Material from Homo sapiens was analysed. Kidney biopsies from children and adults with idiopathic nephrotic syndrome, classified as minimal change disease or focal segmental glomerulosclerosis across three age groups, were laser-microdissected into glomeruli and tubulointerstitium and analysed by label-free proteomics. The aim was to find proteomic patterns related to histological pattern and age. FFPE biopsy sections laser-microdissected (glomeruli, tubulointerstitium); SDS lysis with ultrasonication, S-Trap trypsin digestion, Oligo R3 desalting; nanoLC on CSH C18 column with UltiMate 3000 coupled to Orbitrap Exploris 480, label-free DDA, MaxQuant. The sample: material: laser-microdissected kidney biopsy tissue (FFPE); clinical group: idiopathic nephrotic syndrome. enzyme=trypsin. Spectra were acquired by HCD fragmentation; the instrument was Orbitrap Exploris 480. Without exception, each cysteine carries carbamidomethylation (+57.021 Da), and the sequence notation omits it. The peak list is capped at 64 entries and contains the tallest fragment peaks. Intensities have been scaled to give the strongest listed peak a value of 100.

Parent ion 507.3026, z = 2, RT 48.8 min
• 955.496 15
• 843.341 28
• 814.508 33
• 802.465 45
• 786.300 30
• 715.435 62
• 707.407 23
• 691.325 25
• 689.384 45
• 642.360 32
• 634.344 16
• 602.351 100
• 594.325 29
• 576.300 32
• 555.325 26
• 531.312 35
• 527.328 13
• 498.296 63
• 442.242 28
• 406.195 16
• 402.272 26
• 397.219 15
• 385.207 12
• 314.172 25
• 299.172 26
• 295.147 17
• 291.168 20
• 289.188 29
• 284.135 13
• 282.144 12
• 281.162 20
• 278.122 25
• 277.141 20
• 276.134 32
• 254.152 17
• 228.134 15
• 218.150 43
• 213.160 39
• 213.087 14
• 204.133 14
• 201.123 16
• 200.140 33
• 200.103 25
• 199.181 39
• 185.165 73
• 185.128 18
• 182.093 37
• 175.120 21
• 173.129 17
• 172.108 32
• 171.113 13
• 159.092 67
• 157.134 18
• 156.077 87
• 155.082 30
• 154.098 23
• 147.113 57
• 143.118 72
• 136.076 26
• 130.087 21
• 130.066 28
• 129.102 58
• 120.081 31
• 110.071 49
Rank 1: QAVLAELAAK
Certainty: 99%
Could also be: nothing close
Calculated mass: 1012.5917 Da; Error: -1.0 ppm; Intensity explained: 40%; Bond coverage: 8 of 9; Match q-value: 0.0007; From protein: Alanine aminotransferase 1 (GPT, P24298); Species: Homo sapiens; Measured neutral mass: 1012.591 Da; Order taken from the database: Q1-A2
Fragment ions: 129.102 -> y1-H2O, 130.087 -> y1-NH3, 147.113 -> y1, 172.108 -> a2, 182.093 -> b2-H2O, 200.103 -> b2, 200.140 -> y2-H2O, 201.123 -> y2-NH3, 218.150 -> y2, 281.162 -> b3-H2O, 282.144 -> b3-NH3, 289.188 -> y3, 299.172 -> b3, 314.172 -> internal LAE, 385.207 -> internal AELA, 402.272 -> y4, 498.296 -> prec-H2O^2, 531.312 -> y5, 594.325 -> b6-H2O, 602.351 -> y6, 707.407 -> b7-H2O, 715.435 -> y7, 814.508 -> y8